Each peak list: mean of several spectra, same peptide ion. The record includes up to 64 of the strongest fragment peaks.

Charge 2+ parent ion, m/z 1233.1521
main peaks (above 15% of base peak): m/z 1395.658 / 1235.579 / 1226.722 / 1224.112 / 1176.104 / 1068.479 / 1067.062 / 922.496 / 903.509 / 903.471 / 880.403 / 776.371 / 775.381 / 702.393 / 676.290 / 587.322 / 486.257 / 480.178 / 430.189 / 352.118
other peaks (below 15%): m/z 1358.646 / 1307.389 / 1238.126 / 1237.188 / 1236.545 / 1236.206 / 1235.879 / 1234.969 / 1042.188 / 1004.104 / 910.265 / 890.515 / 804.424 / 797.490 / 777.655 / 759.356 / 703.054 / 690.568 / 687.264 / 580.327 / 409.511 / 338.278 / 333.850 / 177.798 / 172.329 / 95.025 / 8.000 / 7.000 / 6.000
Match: NAMYPVVPGHEIVGVVTGVGGGVTR
Conf.: tentative
Annotation: 480.18 (b4); 587.32 (internal PVVPGH); 676.29 (b6); 702.39 (y8); 775.38 (b7); 1176.10 (y24++); 1224.11 (precursor-H2O++)

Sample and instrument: The sample derives from Zea mays. Acquired with CID fragmentation.